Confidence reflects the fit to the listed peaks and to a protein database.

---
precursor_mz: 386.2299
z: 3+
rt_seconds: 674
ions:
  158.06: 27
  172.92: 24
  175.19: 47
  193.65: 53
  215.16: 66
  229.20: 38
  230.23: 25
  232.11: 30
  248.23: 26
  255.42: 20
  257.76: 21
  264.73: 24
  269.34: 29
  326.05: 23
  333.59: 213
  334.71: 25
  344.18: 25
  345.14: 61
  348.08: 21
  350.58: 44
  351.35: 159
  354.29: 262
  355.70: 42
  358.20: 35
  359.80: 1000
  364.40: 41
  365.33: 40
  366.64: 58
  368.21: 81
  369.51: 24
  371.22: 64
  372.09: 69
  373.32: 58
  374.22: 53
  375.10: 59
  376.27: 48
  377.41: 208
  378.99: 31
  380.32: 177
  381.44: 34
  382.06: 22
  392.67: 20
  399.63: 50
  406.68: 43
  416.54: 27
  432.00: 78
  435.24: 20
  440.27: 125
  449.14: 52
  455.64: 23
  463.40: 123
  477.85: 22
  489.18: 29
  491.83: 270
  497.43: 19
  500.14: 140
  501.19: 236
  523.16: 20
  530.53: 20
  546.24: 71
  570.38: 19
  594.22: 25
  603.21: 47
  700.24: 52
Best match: [TMT6plex]-RAPGGGSLGR (prob. 0.99)
Modifications: a TMT 6/10/11-plex tag on the N-terminus; Theoretical neutral mass: 1155.6675 Da; Error: +0.3 ppm; From protein: Large subunit GTPase 1 homolog (Lsg1, Q3UM18); Species: Mus musculus; Precursor neutral mass: 1155.668 Da; Order not shown by the fragments: R1-A2, G6-S7
Peak labels: {"b9 2+": 491.83, "b6-H2O 2+": 354.29, "y9-H2O 2+": 377.41, "parent-H2O 3+": 380.32, "b2-NH3": 440.27, "b8 2+": 463.40, "y6": 546.24, "y3": 345.14, "y8": 700.24, "y7": 603.21, "a1": 358.20, "y2": 232.11, "y5": 489.18}

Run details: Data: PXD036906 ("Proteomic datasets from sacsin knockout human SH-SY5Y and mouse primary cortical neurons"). The sample material stems from Mus musculus. enzyme=trypsin. Frag. method: CID. Fragment tolerance: 0.5 m/z.